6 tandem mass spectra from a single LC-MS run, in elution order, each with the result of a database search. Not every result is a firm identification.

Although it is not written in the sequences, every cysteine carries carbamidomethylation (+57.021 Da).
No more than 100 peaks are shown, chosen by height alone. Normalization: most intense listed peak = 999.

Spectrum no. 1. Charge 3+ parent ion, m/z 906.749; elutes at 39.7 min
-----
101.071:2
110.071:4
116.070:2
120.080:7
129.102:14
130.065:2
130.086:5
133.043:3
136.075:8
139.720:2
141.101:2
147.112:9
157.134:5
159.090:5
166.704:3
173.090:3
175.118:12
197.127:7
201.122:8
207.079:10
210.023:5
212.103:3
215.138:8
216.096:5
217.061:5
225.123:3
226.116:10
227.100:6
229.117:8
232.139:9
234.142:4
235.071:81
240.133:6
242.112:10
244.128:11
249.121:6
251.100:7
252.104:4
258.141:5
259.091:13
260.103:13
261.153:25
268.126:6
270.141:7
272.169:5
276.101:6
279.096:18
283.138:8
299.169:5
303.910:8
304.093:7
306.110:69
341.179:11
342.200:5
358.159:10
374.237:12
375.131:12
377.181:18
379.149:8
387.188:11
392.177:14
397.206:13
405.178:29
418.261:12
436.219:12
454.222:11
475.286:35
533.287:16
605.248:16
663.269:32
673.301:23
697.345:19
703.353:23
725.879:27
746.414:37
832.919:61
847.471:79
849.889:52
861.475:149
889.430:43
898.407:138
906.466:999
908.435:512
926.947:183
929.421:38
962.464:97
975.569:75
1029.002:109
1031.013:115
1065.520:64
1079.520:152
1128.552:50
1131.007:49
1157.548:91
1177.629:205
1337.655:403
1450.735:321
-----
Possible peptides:
1. M(ox)SAVEEMAGMDVLCSDKTGTLTLNK with an M+1 precursor, probability 99%
Backbone bonds with an ion: 16 of 24 | Protein: Plasma membrane ATPase (PPAR00522_LOCUS13731, A0A7S0V2Q9) | Residues whose order the peaks leave open: M1-S2, G9-M10, D11-V12, S15-D16, T18-L21
Labelled peaks: y1 (147.11) | y2 (261.15) | y3 (374.24) | y4 (475.29) | y8 (847.47) | y9 (975.57) | y11 (1177.63) | y12 (1337.66) | y13 (1450.74) | y13 2+ (725.88) | y15 2+ (832.92) | y17 2+ (926.95) | y18 2+ (962.46) | b2 (235.07) | b3 (306.11) | b4 (405.18) | b6 (663.27) | y1-H2O (129.10) | y1-NH3 (130.09) | y2-NH3 (244.13) | y16-H2O 2+ (889.43) | b2-H2O (217.06) | b3-CH4SO (242.11) | b4-CH4SO (341.18) | a2 (207.08) | a4 (377.18) | internal-TL-H2O (197.13) | internal-VE-CO (201.12) | internal-TL (215.14) | internal-VE (229.12) | internal-SAV-H2O (240.13) | internal-SAV (258.14) | internal-EE (259.09) | internal-MAG (260.10) | internal-GMD (304.09) | internal-VEE (358.16) | internal-AGMD (375.13) | Imm-C(cam) (133.04)

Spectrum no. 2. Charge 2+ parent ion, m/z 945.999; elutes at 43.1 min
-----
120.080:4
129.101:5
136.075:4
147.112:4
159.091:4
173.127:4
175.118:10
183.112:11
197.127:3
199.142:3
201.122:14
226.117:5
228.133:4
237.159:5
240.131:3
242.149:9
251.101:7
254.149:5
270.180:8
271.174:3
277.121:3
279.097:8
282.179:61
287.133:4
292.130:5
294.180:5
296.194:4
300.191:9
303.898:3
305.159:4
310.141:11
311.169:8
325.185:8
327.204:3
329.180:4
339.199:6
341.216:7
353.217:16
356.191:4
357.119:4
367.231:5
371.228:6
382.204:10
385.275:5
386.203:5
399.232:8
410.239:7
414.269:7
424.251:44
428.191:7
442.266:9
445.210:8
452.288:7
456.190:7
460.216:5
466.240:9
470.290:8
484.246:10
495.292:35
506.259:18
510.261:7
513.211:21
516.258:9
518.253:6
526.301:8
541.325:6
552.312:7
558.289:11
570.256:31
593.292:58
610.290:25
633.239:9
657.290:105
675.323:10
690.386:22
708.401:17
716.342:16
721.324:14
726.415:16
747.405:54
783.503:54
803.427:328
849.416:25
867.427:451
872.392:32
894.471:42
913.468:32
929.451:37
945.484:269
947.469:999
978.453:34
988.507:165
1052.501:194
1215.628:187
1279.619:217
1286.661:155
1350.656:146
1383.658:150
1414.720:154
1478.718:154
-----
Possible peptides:
1. VTVLGAAGGIGQPLSM(ox)LM(diox)K, probability 90%
Backbone bonds with an ion: 13 of 18 | Protein: Malate dehydrogenase (PPAR00522_LOCUS17819, A0A6U0Y689) | Residues whose order the peaks leave open: V1-T2, G11-Q12, P13-L14, M16-L17
Labelled peaks: y1 (147.11) | y2 (310.14) | y4 (570.26) | y5 (657.29) | y7 (867.43) | y9 (1052.50) | y12 (1279.62) | y13 (1350.66) | y15 (1478.72) | b2 (201.12) | b3 (300.19) | b5 (470.29) | b6 (541.33) | b9 (726.42) | y1-H2O (129.10) | y2-H2O (292.13) | y4-CH4SO (506.26) | y5-CH4SO (593.29) | y7-CH4SO (803.43) | y7-H2O (849.42) | y8-NH3 (978.45) | y9-CH4SO (988.51) | y9-NH3 2+ (518.25) | y12-CH4SO (1215.63) | y13-CH4SO (1286.66) | y15-CH4SO (1414.72) | b2-H2O (183.11) | b3-H2O (282.18) | b5-H2O (452.29) | b9-H2O (708.40) | a2 (173.13) | internal-QP (226.12) | internal-GGI (228.13) | internal-LGA (242.15) | internal-VLG (270.18) | internal-LM(diox) (277.12) | internal-QPL (339.20) | internal-VLGA (341.22) | internal-GIGQ (356.19) | internal-TVLG (371.23) | internal-PLSM(ox) (445.21) | internal-PLSM(ox)L (558.29)

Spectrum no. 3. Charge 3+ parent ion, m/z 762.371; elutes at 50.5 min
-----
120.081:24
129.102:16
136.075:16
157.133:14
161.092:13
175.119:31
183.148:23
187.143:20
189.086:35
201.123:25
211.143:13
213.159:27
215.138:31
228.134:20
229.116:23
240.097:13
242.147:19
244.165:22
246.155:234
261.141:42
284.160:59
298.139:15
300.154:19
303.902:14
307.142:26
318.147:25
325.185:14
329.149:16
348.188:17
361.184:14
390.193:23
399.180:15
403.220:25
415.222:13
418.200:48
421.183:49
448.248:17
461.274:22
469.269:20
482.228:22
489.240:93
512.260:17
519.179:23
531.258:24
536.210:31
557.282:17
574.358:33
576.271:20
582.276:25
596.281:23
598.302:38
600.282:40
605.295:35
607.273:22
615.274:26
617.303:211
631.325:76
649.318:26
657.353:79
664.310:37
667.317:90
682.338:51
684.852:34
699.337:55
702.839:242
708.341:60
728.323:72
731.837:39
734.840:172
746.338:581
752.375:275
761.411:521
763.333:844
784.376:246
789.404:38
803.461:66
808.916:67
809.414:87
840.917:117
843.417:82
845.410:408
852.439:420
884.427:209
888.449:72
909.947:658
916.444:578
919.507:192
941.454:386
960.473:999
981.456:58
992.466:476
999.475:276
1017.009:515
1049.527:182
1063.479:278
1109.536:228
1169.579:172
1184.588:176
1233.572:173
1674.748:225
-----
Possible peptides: unassigned

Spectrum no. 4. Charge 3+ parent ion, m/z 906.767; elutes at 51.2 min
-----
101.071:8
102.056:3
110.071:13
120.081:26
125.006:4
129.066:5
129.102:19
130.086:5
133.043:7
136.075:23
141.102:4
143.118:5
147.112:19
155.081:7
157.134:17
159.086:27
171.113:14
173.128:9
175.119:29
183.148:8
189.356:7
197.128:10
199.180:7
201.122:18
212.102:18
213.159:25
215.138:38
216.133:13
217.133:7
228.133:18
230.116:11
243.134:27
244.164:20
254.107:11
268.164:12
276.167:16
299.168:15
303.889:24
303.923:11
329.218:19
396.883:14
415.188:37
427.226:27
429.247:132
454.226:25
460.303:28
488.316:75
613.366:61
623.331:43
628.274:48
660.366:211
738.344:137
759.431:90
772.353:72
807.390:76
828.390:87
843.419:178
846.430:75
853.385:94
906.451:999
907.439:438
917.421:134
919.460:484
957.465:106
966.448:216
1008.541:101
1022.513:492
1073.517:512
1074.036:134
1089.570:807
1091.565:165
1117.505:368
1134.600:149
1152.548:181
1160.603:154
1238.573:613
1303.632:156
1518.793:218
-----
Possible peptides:
1. LEGDSATIQVYEETAGLCVGDIVTR plus a sodium ion in place of a proton (+21.982 Da), site not determined, probability 90%
Protein: H(+)-transporting two-sector ATPase (PPAR00522_LOCUS7494, A0A6U0VAK8)
Labelled peaks: y1 (175.12) | y2 (276.17) | y4 (488.32) | y6 (660.37) | y7 (759.43) | y8 (919.46) | y10 (1089.57) | y11 (1160.60) | y17 2+ (966.45) | y19 2+ (1073.52) | y21 2+ (1152.55) | y23 2+ (1238.57) | b2 (243.13) | b4 (415.19) | y17-H2O 2+ (957.47) | a2 (215.14) | internal-AG (129.07) | internal-GL-CO (143.12) | internal-GL (171.11) | internal-VT-CO (173.13) | internal-VT (201.12) | internal-IV (213.16) | internal-QV (228.13) | Imm-Q (101.07) | Imm-E (102.06) | Imm-C(cam) (133.04) | Imm-Y (136.08)

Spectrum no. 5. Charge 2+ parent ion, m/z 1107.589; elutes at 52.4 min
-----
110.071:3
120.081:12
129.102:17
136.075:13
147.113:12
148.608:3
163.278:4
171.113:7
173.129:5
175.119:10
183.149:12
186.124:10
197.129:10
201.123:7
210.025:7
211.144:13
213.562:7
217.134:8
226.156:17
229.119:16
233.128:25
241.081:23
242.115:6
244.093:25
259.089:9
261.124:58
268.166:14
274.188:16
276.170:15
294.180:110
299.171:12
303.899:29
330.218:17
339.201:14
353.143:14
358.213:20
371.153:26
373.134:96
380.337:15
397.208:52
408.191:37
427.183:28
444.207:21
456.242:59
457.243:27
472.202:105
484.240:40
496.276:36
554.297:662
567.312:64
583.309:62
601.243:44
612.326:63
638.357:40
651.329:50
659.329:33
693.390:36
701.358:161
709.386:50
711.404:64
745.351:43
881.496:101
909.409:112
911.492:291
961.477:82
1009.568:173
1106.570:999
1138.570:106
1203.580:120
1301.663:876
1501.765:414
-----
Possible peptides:
1. KPGSELVGLQYEPLFPYFK with an M+2 precursor, probability 99%
Backbone bonds with an ion: 10 of 18 | Residues whose order the peaks leave open: K1-P2, G3-L6, G8-L9, Y11-E12, P13-L14, P16-Y17
Labelled peaks: y1 (147.11) | y2 (294.18) | y4 (554.30) | y5 (701.36) | y7 (911.49) | y9 (1203.58) | y12 (1501.77) | b2 (226.16) | b6 (612.33) | b7 (711.40) | b9 (881.50) | b10 (1009.57) | b12 (1301.66) | b12 2+ (651.33) | y1-H2O (129.10) | y2-H2O (276.17) | b7-H2O (693.39) | b10-H2O 2+ (496.28) | internal-GL (171.11) | internal-PL-CO (183.15) | internal-PL (211.14) | internal-PY-CO (233.13) | internal-PY (261.12) | internal-GLQ (299.17) | internal-PLF (358.21) | internal-PGSE (371.15) | internal-FPY (408.19) | internal-PGSEL (484.24) | internal-PGSELV (583.31) | Imm-F (120.08) | Imm-Y (136.08)

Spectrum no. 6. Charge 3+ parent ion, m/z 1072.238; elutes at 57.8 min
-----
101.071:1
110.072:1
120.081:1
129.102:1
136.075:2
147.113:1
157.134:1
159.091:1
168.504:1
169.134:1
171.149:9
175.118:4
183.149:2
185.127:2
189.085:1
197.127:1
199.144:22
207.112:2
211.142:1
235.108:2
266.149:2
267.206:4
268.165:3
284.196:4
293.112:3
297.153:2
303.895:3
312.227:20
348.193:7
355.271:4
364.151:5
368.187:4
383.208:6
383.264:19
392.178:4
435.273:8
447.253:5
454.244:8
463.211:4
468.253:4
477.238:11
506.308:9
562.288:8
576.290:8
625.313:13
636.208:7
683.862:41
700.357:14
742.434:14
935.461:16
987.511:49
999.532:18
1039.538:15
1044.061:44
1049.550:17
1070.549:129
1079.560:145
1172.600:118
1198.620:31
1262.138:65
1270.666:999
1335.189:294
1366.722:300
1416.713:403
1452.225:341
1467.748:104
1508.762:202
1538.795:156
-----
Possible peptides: unknown

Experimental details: Taxonomy: Polytomella sp. SAG 198.80. The study asks which metabolic pathways let the non-photosynthetic green alga Polytomella sp. assimilate butyrate, a volatile fatty acid found in dark fermentation effluents. Cells were grown on acetate or butyrate at 1 gC/L, sampled in exponential phase and compared by label-free quantitative proteomics, with three biological replicates per carbon source. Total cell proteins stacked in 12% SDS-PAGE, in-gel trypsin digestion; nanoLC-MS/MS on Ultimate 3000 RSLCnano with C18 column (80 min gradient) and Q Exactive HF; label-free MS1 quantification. Sample conditions: strain: SAG 198.80; material: cells; medium: HAP medium with acetate (1 gC/L); time: exponential growth phase. Enzyme used for proteolysis: trypsin. Recorded on Q Exactive HF.